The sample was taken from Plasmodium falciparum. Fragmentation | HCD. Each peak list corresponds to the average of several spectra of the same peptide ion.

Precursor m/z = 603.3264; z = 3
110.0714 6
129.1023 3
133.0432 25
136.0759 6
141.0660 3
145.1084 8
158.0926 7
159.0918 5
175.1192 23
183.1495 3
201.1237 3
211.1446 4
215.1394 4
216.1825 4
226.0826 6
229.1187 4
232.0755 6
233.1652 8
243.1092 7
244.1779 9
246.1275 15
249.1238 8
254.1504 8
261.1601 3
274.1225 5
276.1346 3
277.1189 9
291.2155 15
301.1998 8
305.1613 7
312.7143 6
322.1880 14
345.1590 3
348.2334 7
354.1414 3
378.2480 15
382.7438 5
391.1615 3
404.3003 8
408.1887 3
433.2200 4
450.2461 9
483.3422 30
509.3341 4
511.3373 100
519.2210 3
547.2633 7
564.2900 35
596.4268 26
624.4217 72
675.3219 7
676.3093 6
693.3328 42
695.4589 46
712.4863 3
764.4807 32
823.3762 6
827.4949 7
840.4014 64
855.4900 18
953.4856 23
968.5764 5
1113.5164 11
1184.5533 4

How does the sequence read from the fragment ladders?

The precursor ion at m/z 603.3264 carries charge 3+, so its neutral mass is 1806.957 Da.

y ions: C-terminus first, starting mass water plus a proton (19.018):
y1 175.1192: +156.1014 = R
y2 322.1880: +147.0688 = F
y3 450.2461: +128.0581 = Q
y4 564.2900: +114.0439 = N
y5 693.3328: +129.0428 = E
y6 840.4014: +147.0686 = F
y7 953.4856: +113.0842 = L/I
y? 1113.5164: +160.0308 = perhaps C + G (order unknown)
y? 1184.5533: +71.0369 = A
What is left from the last y ion to MH+: 623.41 = a gap, not read here

Take a proton (1.007) as the start and read the b series from the N-terminus:
b1 244.1779: +243.1706 = V with the terminal +144.10
b2 301.1998: +57.0219 = G
b4 511.3373: +210.1375 = perhaps L/I + P (order unknown)
b5 624.4217: +113.0844 = L/I
b6 695.4589: +71.0372 = A
b? 855.4900: +160.0311 = perhaps C + G (order unknown)
b? 968.5764: +113.0864 = L/I

Reading, N- to C-terminus: (itraq4)-VG<210.1375>LA<160.0311>LFENQFR (unresolved stretches are given as masses). L = Leu or Ile.

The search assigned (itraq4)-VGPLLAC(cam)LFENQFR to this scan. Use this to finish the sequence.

210.1375: PL, 210.137 by calculation
160.0311: C(cam), 160.031 by calculation
Whole peptide: calculated 1806.957 Da, measured 1806.957.

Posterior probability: 99%
Fragment assignments: 133.0432 = imm. C(cam), 145.1084 = cleaved tag, 158.0926 = y1-NH3, 175.1192 = y1, 183.1495 = int(PL-CO), 211.1446 = int(PL), 216.1825 = a1, 232.0755 = int(AC(cam)), 233.1652 = int(LF-CO), 243.1092 = int(NQ), 244.1779 = b1, 246.1275 = int(C(cam)L-CO), 249.1238 = int(FE-CO), 261.1601 = int(LF), 274.1225 = int(C(cam)L), 276.1346 = int(QF), 277.1189 = int(FE), 301.1998 = b2, 305.1613 = y2-NH3, 322.1880 = y2, 345.1590 = int(LAC(cam)), 391.1615 = int(FEN), 433.2200 = y3-NH3, 450.2461 = y3, 483.3422 = a4, 511.3373 = b4, 519.2210 = int(FENQ), 547.2633 = y4-NH3, 564.2900 = y4, 596.4268 = a5, 624.4217 = b5, 675.3219 = y5-H2O, 676.3093 = y5-NH3, 693.3328 = y5, 695.4589 = b6, 823.3762 = y6-NH3, 827.4949 = a7, 840.4014 = y6, 855.4900 = b7, 953.4856 = y7, 968.5764 = b8, 1113.5164 = y8, 1184.5533 = y9